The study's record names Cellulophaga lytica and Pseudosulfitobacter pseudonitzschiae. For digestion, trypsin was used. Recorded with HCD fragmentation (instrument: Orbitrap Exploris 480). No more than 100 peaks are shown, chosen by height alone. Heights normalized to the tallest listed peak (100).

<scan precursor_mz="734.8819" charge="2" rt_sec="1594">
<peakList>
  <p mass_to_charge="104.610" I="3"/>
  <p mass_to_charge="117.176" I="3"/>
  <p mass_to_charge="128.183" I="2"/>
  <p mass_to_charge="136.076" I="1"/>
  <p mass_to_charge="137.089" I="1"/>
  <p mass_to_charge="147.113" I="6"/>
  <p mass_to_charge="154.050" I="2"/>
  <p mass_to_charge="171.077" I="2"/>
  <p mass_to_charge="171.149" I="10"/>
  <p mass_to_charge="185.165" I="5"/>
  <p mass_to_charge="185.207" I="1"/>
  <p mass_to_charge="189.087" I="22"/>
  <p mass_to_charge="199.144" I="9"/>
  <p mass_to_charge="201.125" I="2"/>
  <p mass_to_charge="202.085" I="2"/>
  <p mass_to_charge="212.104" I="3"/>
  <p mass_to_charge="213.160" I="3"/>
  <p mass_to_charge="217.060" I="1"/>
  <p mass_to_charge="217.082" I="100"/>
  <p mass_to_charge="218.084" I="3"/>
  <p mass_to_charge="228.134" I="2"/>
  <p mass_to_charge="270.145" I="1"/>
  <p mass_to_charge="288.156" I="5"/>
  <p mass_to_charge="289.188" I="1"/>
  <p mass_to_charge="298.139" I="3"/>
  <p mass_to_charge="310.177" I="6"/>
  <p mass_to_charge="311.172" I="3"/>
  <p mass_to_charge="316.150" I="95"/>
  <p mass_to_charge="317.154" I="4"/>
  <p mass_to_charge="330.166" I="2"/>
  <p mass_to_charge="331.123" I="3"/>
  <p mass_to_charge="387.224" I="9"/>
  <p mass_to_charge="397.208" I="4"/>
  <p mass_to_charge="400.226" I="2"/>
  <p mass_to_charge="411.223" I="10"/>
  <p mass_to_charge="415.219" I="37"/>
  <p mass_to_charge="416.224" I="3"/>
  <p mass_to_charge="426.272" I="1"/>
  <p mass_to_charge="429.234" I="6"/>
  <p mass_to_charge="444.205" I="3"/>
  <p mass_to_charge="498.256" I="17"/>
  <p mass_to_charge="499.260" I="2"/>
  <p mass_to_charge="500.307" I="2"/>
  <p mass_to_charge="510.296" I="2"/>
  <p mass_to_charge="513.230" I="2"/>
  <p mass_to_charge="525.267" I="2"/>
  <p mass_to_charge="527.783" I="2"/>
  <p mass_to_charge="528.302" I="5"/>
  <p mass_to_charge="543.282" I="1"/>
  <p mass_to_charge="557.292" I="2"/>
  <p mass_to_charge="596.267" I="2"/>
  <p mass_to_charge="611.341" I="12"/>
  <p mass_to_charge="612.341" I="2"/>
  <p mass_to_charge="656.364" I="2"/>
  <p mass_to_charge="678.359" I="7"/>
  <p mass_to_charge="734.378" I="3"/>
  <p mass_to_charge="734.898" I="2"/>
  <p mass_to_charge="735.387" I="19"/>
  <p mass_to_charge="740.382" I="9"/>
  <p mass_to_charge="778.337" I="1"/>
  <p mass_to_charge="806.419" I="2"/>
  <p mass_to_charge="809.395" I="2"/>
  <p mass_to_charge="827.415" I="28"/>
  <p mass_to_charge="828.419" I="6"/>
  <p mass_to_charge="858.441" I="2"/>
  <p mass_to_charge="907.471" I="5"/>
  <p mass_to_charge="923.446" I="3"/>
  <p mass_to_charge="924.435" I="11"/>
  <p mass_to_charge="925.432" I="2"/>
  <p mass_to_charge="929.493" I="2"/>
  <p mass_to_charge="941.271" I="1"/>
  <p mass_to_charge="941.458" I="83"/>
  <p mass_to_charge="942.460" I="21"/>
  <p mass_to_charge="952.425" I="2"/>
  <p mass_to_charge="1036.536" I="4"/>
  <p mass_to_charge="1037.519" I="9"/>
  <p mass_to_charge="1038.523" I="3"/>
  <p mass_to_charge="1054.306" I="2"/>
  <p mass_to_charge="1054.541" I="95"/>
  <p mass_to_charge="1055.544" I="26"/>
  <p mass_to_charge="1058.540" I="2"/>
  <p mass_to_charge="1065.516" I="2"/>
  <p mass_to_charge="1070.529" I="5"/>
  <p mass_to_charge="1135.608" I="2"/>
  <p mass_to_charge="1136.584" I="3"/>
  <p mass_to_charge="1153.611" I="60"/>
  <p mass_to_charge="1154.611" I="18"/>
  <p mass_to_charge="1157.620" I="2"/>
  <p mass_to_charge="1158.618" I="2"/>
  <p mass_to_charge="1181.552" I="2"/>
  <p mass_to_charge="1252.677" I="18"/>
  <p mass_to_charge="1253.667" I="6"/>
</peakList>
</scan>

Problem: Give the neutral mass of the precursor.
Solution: By the relation M = (m/z − 1.00728) × 2, M is 1467.749 Da.

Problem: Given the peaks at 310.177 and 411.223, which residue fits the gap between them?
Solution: That is a gap of 101.046, so it matches threonine (T) (residue mass 101.048).

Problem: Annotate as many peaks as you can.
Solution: 136.076 imm. Y | 147.113 y1 | 171.149 int VV-CO | 185.165 int VI-CO | 189.087 a2 | 199.144 int VV | 201.125 int LS | 213.160 int VI | 217.082 b2 | 218.084 b2 M+1 | 228.134 int IN | 288.156 a3 | 298.139 b3-H2O | 310.177 y2 | 316.150 b3 | 317.154 b3 M+1 | 330.166 int SEL | 331.123 int NSE | 387.224 a4 | 397.208 b4-H2O | 411.223 y3 | 415.219 b4 | 416.224 b4 M+1 | 426.272 int VVIN | 498.256 y4 | 499.260 y4 M+1 | 500.307 a5 | 510.296 b5-H2O | 528.302 b5 | 611.341 y5 | 612.341 y5 M+1 | 740.382 y6 | 827.415 y7 | 828.419 y7 M+1 | 923.446 y8-H2O | 924.435 y8-NH3 | 925.432 y8-NH3 M+1 | 941.458 y8 | 942.460 y8 M+1 | 1036.536 y9-H2O | 1037.519 y9-NH3 | 1038.523 y9-NH3 M+1 | 1054.541 y9 | 1055.544 y9 M+1 | 1058.540 b10 | 1135.608 y10-H2O | 1136.584 y10-NH3 | 1153.611 y10 | 1154.611 y10 M+1 | 1252.677 y11

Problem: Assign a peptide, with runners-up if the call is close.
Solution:
  SEVVINSELSTYK 0.99

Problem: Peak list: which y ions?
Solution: y1, y2, y3, y4, y5, y6, y7, y8, y9, y10 and y11.